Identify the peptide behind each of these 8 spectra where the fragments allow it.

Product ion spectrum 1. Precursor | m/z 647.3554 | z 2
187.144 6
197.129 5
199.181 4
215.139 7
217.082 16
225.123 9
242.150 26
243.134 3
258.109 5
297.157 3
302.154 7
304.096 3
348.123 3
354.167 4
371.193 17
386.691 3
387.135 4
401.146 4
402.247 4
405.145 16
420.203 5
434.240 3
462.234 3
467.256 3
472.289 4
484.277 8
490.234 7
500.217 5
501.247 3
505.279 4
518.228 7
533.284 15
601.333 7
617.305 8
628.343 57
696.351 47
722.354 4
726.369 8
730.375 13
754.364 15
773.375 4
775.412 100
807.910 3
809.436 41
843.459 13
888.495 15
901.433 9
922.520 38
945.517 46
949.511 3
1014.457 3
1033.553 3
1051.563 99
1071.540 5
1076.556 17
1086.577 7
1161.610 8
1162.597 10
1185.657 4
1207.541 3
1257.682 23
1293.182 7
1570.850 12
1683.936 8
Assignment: LQELLYINMR via the M+1 peak (confident, 99%)
Peak labels:
187.144 6 ?
197.129 5 ?
199.181 4 ?
215.139 7 ?
217.082 16 ?
225.123 9 b2-17
242.150 26 b2
243.134 3 ?
258.109 5 ?
297.157 3 ?
302.154 7 ?
304.096 3 ?
348.123 3 ?
354.167 4 b3-17
371.193 17 b3
386.691 3 ?
387.135 4 ?
401.146 4 ?
402.247 4 ?
405.145 16 ?
420.203 5 y3
434.240 3 ?
462.234 3 ?
467.256 3 b4-17
472.289 4 ?
484.277 8 b4
490.234 7 ?
500.217 5 ?
501.247 3 ?
505.279 4 ?
518.228 7 ?
533.284 15 y4
601.333 7 ?
617.305 8 ?
628.343 57 ?
696.351 47 y5
722.354 4 ?
726.369 8 ?
730.375 13 ?
754.364 15 ?
773.375 4 ?
775.412 100 ?
807.910 3 ?
809.436 41 y6
843.459 13 ?
888.495 15 ?
901.433 9 ?
922.520 38 y7
945.517 46 ?
949.511 3 ?
1014.457 3 ?
1033.553 3 y8-18
1051.563 99 y8
1071.540 5 ?
1076.556 17 ?
1086.577 7 ?
1161.610 8 y9-18
1162.597 10 y9-17
1185.657 4 ?
1207.541 3 ?
1257.682 23 ?
1293.182 7 ?
1570.850 12 ?
1683.936 8 ?

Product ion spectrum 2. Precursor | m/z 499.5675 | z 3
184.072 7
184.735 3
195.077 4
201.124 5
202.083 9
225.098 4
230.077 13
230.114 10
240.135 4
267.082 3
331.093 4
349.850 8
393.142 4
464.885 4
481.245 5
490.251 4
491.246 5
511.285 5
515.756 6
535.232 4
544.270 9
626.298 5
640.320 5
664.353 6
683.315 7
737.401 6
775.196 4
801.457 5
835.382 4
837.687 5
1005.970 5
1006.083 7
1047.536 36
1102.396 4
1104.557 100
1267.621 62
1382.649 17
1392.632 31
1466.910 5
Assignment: NDYGPPR(+14.02)GSYGGSR (tentative, 40%)
Peak labels:
184.072 7 ?
184.735 3 ?
195.077 4 ?
201.124 5 ?
202.083 9 a2
225.098 4 ?
230.077 13 b2
230.114 10 ?
240.135 4 ?
267.082 3 ?
331.093 4 ?
349.850 8 ?
393.142 4 b3
464.885 4 ?
481.245 5 ?
490.251 4 ?
491.246 5 ?
511.285 5 ?
515.756 6 y10-17^2
535.232 4 ?
544.270 9 y11-17^2
626.298 5 ?
640.320 5 ?
664.353 6 ?
683.315 7 y7
737.401 6 ?
775.196 4 ?
801.457 5 ?
835.382 4 ?
837.687 5 ?
1005.970 5 ?
1006.083 7 ?
1047.536 36 y10
1102.396 4 ?
1104.557 100 y11
1267.621 62 y12
1382.649 17 y13
1392.632 31 ?
1466.910 5 ?

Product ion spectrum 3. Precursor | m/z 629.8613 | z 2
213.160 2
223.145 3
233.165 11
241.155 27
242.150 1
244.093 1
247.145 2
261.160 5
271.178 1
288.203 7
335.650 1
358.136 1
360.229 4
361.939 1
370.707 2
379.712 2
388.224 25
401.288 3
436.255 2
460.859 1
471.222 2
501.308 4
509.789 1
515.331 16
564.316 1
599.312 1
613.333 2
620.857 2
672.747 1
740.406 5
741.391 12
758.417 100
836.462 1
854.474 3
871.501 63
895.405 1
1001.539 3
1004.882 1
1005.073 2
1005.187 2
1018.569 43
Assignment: (+27.99)-IVFIQDNIIR (fairly confident, 85%)
Peak labels:
213.160 2 a2
223.145 3 b2-18
233.165 11 internal-FI-28
241.155 27 b2
242.150 1 internal-IQ
244.093 1 internal-QD
247.145 2 internal-VF
261.160 5 internal-FI
271.178 1 y2-17
288.203 7 y2
335.650 1 ?
358.136 1 internal-QDN
360.229 4 a3
361.939 1 ?
370.707 2 y6-18^2
379.712 2 y6^2
388.224 25 b3
401.288 3 y3
436.255 2 y7^2
460.859 1 ?
471.222 2 internal-IQDN
501.308 4 b4
509.789 1 y8^2
515.331 16 y4
564.316 1 ?
599.312 1 ?
613.333 2 y5-17
620.857 2 precursor-18^2
672.747 1 ?
740.406 5 y6-18
741.391 12 y6-17
758.417 100 y6
836.462 1 ?
854.474 3 y7-17
871.501 63 y7
895.405 1 ?
1001.539 3 y8-17
1004.882 1 ?
1005.073 2 ?
1005.187 2 ?
1018.569 43 y8

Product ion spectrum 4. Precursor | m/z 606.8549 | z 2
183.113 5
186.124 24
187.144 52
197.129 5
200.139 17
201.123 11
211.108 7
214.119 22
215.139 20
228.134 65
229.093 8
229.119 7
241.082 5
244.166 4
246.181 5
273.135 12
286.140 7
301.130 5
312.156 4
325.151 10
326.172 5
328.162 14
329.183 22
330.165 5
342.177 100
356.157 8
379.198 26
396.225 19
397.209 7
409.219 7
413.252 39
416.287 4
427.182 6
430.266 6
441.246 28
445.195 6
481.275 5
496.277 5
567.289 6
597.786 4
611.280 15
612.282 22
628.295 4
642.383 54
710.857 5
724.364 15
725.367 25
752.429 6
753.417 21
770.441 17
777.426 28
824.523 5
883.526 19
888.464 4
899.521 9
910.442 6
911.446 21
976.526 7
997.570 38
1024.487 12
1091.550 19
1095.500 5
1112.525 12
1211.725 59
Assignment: TLNIQPEVAVK via the M+1 peak (confident, 99%)
Peak labels:
183.113 5 ?
186.124 24 ?
187.144 52 a2
197.129 5 b2-18
200.139 17 ?
201.123 11 ?
211.108 7 ?
214.119 22 ?
215.139 20 b2
228.134 65 ?
229.093 8 ?
229.119 7 ?
241.082 5 ?
244.166 4 ?
246.181 5 y2
273.135 12 ?
286.140 7 ?
301.130 5 ?
312.156 4 b3-17
325.151 10 ?
326.172 5 internal-PEV
328.162 14 ?
329.183 22 b3
330.165 5 ?
342.177 100 ?
356.157 8 ?
379.198 26 ?
396.225 19 ?
397.209 7 internal-PEVA
409.219 7 ?
413.252 39 ?
416.287 4 y4
427.182 6 ?
430.266 6 ?
441.246 28 ?
445.195 6 ?
481.275 5 ?
496.277 5 internal-PEVAV
567.289 6 ?
597.786 4 ?
611.280 15 ?
612.282 22 ?
628.295 4 ?
642.383 54 y6
710.857 5 ?
724.364 15 ?
725.367 25 ?
752.429 6 y7-18
753.417 21 y7-17
770.441 17 y7
777.426 28 ?
824.523 5 ?
883.526 19 y8
888.464 4 ?
899.521 9 ?
910.442 6 ?
911.446 21 ?
976.526 7 ?
997.570 38 y9
1024.487 12 ?
1091.550 19 ?
1095.500 5 ?
1112.525 12 ?
1211.725 59 ?

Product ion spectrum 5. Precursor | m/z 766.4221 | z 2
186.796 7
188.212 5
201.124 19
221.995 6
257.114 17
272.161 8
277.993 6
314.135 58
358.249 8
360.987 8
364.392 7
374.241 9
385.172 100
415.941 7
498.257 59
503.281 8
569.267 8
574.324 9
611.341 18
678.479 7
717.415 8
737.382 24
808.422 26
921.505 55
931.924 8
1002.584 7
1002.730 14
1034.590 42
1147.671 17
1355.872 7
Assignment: (+27.99)-IDGALILAYAELNK (fairly confident, 90%)
Peak labels:
186.796 7 ?
188.212 5 ?
201.124 19 ?
221.995 6 ?
257.114 17 b2
272.161 8 ?
277.993 6 ?
314.135 58 b3
358.249 8 ?
360.987 8 ?
364.392 7 ?
374.241 9 y3
385.172 100 b4
415.941 7 ?
498.257 59 b5
503.281 8 y4
569.267 8 ?
574.324 9 y5
611.341 18 b6
678.479 7 ?
717.415 8 ?
737.382 24 y6
808.422 26 y7
921.505 55 y8
931.924 8 ?
1002.584 7 ?
1002.730 14 ?
1034.590 42 y9
1147.671 17 y10
1355.872 7 ?

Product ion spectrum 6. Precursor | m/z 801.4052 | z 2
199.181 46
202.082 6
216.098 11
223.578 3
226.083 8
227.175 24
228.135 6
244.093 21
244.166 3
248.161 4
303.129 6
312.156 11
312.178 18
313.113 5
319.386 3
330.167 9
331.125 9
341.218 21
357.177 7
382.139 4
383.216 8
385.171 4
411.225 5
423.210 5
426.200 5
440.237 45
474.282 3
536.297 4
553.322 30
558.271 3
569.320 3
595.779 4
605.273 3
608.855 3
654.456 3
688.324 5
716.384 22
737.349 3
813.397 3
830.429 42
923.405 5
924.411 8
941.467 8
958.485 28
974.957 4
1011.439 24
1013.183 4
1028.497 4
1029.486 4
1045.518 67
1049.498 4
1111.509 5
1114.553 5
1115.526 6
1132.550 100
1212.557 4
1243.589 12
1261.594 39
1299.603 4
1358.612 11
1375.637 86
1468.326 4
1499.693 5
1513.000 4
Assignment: IINESSQNYIGAHR (confident, 99%)
Peak labels:
199.181 46 a2
202.082 6 ?
216.098 11 internal-SQ
223.578 3 ?
226.083 8 internal-NE-18
227.175 24 b2
228.135 6 internal-IN
244.093 21 internal-NE
244.166 3 ?
248.161 4 ?
303.129 6 internal-SSQ
312.156 11 ?
312.178 18 y2
313.113 5 internal-NES-18
319.386 3 ?
330.167 9 ?
331.125 9 internal-NES
341.218 21 b3
357.177 7 internal-INE
382.139 4 ?
383.216 8 y3
385.171 4 ?
411.225 5 ?
423.210 5 y4-17
426.200 5 ?
440.237 45 y4
474.282 3 ?
536.297 4 y5-17
553.322 30 y5
558.271 3 y10-17^2
569.320 3 ?
595.779 4 ?
605.273 3 ?
608.855 3 ?
654.456 3 ?
688.324 5 y12^2
716.384 22 y6
737.349 3 ?
813.397 3 y7-17
830.429 42 y7
923.405 5 ?
924.411 8 ?
941.467 8 y8-17
958.485 28 y8
974.957 4 ?
1011.439 24 ?
1013.183 4 ?
1028.497 4 y9-17
1029.486 4 ?
1045.518 67 y9
1049.498 4 b9
1111.509 5 ?
1114.553 5 ?
1115.526 6 y10-17
1132.550 100 y10
1212.557 4 ?
1243.589 12 y11-18
1261.594 39 y11
1299.603 4 ?
1358.612 11 y12-17
1375.637 86 y12
1468.326 4 ?
1499.693 5 ?
1513.000 4 ?

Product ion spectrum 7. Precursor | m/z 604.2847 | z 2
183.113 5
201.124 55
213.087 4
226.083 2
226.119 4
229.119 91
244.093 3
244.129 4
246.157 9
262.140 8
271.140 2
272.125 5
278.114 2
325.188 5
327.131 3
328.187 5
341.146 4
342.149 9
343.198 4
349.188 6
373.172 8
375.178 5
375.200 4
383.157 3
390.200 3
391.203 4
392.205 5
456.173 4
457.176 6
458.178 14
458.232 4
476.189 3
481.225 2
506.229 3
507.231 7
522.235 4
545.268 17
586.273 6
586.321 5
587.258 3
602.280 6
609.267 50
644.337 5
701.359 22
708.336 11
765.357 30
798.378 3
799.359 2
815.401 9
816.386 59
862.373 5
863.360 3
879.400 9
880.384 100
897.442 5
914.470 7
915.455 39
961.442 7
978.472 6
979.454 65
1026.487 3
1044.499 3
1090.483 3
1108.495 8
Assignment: VEVN(+0.98)GVSM(+15.99)EAR (confident, 99%)
Peak labels:
183.113 5 ?
201.124 55 a2
213.087 4 ?
226.083 2 ?
226.119 4 internal-GVS-18
229.119 91 b2
244.093 3 ?
244.129 4 internal-GVS
246.157 9 y2
262.140 8 ?
271.140 2 ?
272.125 5 internal-VN(+0.98)G
278.114 2 ?
325.188 5 ?
327.131 3 ?
328.187 5 b3
341.146 4 ?
342.149 9 ?
343.198 4 ?
349.188 6 ?
373.172 8 ?
375.178 5 ?
375.200 4 y3
383.157 3 ?
390.200 3 ?
391.203 4 ?
392.205 5 ?
456.173 4 ?
457.176 6 ?
458.178 14 ?
458.232 4 ?
476.189 3 ?
481.225 2 y9-18^2
506.229 3 ?
507.231 7 ?
522.235 4 y4
545.268 17 y5-64
586.273 6 ?
586.321 5 ?
587.258 3 ?
602.280 6 ?
609.267 50 y5
644.337 5 y6-64
701.359 22 y7-64
708.336 11 y6
765.357 30 y7
798.378 3 ?
799.359 2 ?
815.401 9 ?
816.386 59 y8-64
862.373 5 y8-18
863.360 3 y8-17
879.400 9 ?
880.384 100 y8
897.442 5 ?
914.470 7 ?
915.455 39 y9-64
961.442 7 y9-18
978.472 6 ?
979.454 65 y9
1026.487 3 ?
1044.499 3 y10-64
1090.483 3 y10-18
1108.495 8 y10

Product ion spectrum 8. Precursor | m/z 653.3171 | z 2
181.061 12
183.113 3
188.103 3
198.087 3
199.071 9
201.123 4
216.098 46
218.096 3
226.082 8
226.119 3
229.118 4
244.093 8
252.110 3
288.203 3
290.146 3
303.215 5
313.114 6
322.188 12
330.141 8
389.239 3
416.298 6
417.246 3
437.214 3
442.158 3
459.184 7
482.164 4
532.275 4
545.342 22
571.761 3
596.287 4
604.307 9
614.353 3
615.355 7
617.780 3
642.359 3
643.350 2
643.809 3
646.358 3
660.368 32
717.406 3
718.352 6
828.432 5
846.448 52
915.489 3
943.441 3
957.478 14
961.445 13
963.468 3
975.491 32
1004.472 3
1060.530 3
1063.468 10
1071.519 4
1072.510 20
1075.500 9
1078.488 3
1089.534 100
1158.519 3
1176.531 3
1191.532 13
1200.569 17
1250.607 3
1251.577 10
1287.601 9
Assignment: SQNEWDELRK via the M+1 peak (confident, 99%)
Peak labels:
181.061 12 ?
183.113 3 ?
188.103 3 a2
198.087 3 b2-18
199.071 9 b2-17
201.123 4 ?
216.098 46 b2
218.096 3 ?
226.082 8 internal-NE-18
226.119 3 ?
229.118 4 ?
244.093 8 internal-NE
252.110 3 ?
288.203 3 ?
290.146 3 ?
303.215 5 y2
313.114 6 b3-17
322.188 12 ?
330.141 8 b3
389.239 3 ?
416.298 6 y3
417.246 3 ?
437.214 3 ?
442.158 3 b4-17
459.184 7 b4
482.164 4 ?
532.275 4 ?
545.342 22 y4
571.761 3 ?
596.287 4 ?
604.307 9 ?
614.353 3 ?
615.355 7 ?
617.780 3 ?
642.359 3 y5-18
643.350 2 ?
643.809 3 precursor-18^2
646.358 3 ?
660.368 32 y5
717.406 3 ?
718.352 6 ?
828.432 5 y6-18
846.448 52 y6
915.489 3 ?
943.441 3 ?
957.478 14 y7-18
961.445 13 ?
963.468 3 ?
975.491 32 y7
1004.472 3 ?
1060.530 3 ?
1063.468 10 ?
1071.519 4 y8-18
1072.510 20 y8-17
1075.500 9 ?
1078.488 3 ?
1089.534 100 y8
1158.519 3 b9
1176.531 3 ?
1191.532 13 ?
1200.569 17 y9-17
1250.607 3 ?
1251.577 10 ?
1287.601 9 ?

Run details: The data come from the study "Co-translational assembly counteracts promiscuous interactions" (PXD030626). Derived from Saccharomyces cerevisiae. Strep-Tactin affinity pull-down eluates reduced (TCEP), alkylated (IAA), S-trap tryptic digestion, OASIS desalting; nano-LC C18 (50 cm) 90 min gradient, data-dependent HCD on Orbitrap Fusion Lumos. Peptides were produced with trypsin as the protease. Acquisition was done on Orbitrap Fusion Lumos. Fragments with a clear isotope pattern were recalculated as singly charged ions.